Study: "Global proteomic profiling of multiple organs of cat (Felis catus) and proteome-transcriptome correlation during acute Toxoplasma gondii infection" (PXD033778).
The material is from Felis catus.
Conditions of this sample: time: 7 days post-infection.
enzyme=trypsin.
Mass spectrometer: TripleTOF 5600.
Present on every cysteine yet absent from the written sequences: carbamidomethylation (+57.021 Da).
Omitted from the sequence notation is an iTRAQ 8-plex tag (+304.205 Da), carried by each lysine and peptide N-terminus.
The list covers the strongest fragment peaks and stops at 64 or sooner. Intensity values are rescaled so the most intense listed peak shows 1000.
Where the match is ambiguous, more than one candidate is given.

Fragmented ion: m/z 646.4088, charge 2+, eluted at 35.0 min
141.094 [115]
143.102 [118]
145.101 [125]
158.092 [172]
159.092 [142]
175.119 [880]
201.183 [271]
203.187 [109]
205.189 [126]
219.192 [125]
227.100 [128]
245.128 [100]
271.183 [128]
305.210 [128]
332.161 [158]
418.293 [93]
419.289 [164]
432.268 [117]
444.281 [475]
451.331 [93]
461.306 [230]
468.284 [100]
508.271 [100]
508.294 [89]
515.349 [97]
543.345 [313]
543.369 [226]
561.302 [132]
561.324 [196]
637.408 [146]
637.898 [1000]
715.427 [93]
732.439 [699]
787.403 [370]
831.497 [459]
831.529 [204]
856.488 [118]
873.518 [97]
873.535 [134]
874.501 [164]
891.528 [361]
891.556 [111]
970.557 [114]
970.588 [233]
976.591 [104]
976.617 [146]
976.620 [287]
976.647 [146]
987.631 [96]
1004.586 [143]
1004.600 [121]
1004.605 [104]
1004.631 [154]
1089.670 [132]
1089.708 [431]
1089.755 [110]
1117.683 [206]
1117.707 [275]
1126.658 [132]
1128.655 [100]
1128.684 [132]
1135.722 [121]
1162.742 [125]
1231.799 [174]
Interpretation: RVPFSLLR
Certainty: 0.95
Also possible: none
Modified residues: only the fixed ones
Molecular formula: C53[13C]7H102N17[15N]O13
Bond coverage: 5 of 7
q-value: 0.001
Neutral mass: 1290.803 Da
Order not fixed by the main ion series: P3-S5
Peak labels:
141.094 [115] ?
143.102 [118] ?
145.101 [125] ?
158.092 [172] y1-NH3
159.092 [142] ?
175.119 [880] y1
201.183 [271] ?
203.187 [109] ?
205.189 [126] ?
219.192 [125] ?
227.100 [128] ?
245.128 [100] ?
271.183 [128] ?
305.210 [128] intact tag
332.161 [158] int. PFS
418.293 [93] ?
419.289 [164] ?
432.268 [117] ?
444.281 [475] ?
451.331 [93] ?
461.306 [230] b1
468.284 [100] ?
508.271 [100] ?
508.294 [89] ?
515.349 [97] ?
543.345 [313] b2-NH3
543.369 [226] ?
561.302 [132] ?
561.324 [196] ?
637.408 [146] p-H2O++
637.898 [1000] p-NH3++
715.427 [93] y6-NH3
732.439 [699] y6
787.403 [370] ?
831.497 [459] y7
831.529 [204] ?
856.488 [118] ?
873.518 [97] b5-H2O
873.535 [134] ?
874.501 [164] b5-NH3
891.528 [361] b5
891.556 [111] ?
970.557 [114] ?
970.588 [233] ?
976.591 [104] ?
976.617 [146] ?
976.620 [287] a6
976.647 [146] ?
987.631 [96] ?
1004.586 [143] ?
1004.600 [121] ?
1004.605 [104] ?
1004.631 [154] b6
1089.670 [132] ?
1089.708 [431] a7
1089.755 [110] ?
1117.683 [206] ?
1117.707 [275] b7
1126.658 [132] ?
1128.655 [100] ?
1128.684 [132] ?
1135.722 [121] ?
1162.742 [125] ?
1231.799 [174] ?